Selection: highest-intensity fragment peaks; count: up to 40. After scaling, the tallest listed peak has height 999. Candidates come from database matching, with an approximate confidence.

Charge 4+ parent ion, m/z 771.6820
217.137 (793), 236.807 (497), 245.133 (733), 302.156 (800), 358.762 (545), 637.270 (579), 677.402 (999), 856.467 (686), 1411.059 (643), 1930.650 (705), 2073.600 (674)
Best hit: IMGIPEEEQMGLLRVISGVLQLGNIVFK
Confidence in the match: 60%
Alternative assignments: none close
Fragment assignments:
m/z 217.14: a2
m/z 245.13: b2
m/z 302.16: b3
m/z 677.40: y6

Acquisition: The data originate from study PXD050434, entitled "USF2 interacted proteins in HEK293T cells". The sample is from Homo sapiens. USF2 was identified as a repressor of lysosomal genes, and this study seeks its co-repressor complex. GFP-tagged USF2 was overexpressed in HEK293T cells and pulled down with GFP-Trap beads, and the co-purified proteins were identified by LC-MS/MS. Conditions of this sample: strain: HEK293T; material: cells; genotype: overexpression of GFP-USF2; treatment: GFP-Trap pull-down (bait GFP-USF2); extract: GFP-Trap eluate. The proteins were cleaved with trypsin. MS/MS on Orbitrap Exploris 240, fragmentation by HCD.